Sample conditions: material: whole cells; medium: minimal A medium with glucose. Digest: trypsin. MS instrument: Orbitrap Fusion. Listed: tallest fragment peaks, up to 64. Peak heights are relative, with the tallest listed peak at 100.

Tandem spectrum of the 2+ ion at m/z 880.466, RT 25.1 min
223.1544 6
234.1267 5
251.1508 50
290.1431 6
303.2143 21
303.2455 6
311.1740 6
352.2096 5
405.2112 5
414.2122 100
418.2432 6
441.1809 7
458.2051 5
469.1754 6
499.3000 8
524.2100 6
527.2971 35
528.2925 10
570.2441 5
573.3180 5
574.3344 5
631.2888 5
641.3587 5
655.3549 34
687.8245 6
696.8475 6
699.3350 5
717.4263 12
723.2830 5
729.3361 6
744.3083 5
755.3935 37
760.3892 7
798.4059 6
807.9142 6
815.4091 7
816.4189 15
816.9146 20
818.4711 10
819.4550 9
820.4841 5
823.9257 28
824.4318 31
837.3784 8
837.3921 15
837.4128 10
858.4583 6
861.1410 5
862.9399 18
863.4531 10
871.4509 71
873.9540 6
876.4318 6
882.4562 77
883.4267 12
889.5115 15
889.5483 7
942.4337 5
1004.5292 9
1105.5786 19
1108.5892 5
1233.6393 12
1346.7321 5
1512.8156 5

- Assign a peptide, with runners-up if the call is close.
  LHYIQTDATSVLDRK (almost certain, 99%)

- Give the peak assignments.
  {"b3+": 414.21, "precursor-H2O++": 871.45, "b2+": 251.15, "y13++": 755.39, "b4+": 527.30, "b5+": 655.35, "y14++ 13C": 824.43, "y14++": 823.93, "y2+": 303.21, "y10+": 1105.58, "y8+": 889.51, "y11+": 1233.64, "y6+": 717.43, "y7+": 818.47, "y9+": 1004.53, "a4+": 499.30, "y14-NH3++": 815.41, "y3+": 418.24, "a2+": 223.15, "b14-H2O++": 798.41, "internal YIQ": 405.21, "y12+": 1346.73}